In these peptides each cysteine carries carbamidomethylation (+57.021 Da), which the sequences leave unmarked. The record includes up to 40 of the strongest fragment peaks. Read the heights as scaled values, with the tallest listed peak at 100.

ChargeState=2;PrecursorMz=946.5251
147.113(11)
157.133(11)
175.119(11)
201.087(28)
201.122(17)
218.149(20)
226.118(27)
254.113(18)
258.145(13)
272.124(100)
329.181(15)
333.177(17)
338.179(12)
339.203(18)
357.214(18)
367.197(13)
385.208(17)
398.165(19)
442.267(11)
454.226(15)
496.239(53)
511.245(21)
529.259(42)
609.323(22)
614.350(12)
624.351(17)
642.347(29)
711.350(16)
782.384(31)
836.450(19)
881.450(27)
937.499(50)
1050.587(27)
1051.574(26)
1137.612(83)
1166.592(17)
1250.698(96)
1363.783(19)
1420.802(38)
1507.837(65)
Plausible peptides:
1. EAAISGILSLTNLIYDAK, 99%
Chemical formula: C85H142N20O28
Precursor mass error: +2.9 ppm
Intensity explained: 79%
Protein's organism: Nasonia vitripennis
Neutral mass: 1891.036 Da
Order not fixed by the main ion series: E1-A2, N12-L13
Annotation: 147.11 (y1), 201.09 (b2), 201.12 (y2-NH3), 218.15 (y2), 254.11 (b3-H2O), 258.15 (int(ISG)), 272.12 (b3), 329.18 (int(LTN)), 333.18 (y3), 357.21 (a4), 367.20 (b4-H2O), 385.21 (b4), 442.27 (int(LTNL)), 454.23 (b5-H2O), 496.24 (y4), 511.25 (b6-H2O), 529.26 (b6), 609.32 (y5), 614.35 (a7), 642.35 (b7), 836.45 (y7), 937.50 (y8), 1050.59 (y9), 1137.61 (y10), 1250.70 (y11), 1363.78 (y12), 1420.80 (y13), 1507.84 (y14)

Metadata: Source species: Nasonia vitripennis. Digestion of the proteins employed trypsin. Spectra from Q Exactive HF.